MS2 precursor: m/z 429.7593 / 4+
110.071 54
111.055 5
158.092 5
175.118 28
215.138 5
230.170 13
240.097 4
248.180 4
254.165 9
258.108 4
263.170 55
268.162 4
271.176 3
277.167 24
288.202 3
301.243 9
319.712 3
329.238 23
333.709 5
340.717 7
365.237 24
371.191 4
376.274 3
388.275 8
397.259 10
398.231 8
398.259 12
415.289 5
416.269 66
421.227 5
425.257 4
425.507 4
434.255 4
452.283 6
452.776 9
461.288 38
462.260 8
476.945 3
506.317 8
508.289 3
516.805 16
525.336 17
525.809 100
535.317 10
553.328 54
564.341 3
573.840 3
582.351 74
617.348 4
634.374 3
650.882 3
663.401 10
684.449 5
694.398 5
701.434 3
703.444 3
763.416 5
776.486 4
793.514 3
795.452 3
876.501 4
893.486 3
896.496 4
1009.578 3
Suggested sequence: [TMT6plex]-LLLSHGANYAAK[TMT6plex]
Confidence in the match: likely, 80%
Neutral mass: 1715.008 Da
Fragment ions:
| m/z | ion |
|---|---|
| 110.071 | imm(H) |
| 230.170 | cleaved tag |
| 376.274 | y1 |
| 397.259 | b5^2+ |
| 398.231 | y5^2+ |
| 425.257 | precursor-H2O^4+ |
| 425.507 | precursor-NH3^4+ |
| 452.283 | b7-H2O^2+ |
| 461.288 | b7^2+ |
| 462.260 | y7^2+ |
| 663.401 | y4-H2O |
| 793.514 | b5 |
| 795.452 | y5 |

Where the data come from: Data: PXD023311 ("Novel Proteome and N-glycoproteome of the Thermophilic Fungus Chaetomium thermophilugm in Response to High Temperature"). Species sampled: Thermochaetoides thermophila. The sample: strain: CGMCC 3.17990; material: mycelium; medium: CCM medium; time: 3 days growth; temperature: 30, 50 and 55 °C mixed in one TMT set; fraction: 11. The peptides come from proteins digested with trypsin. Run on Q Exactive Plus, fragmented with HCD.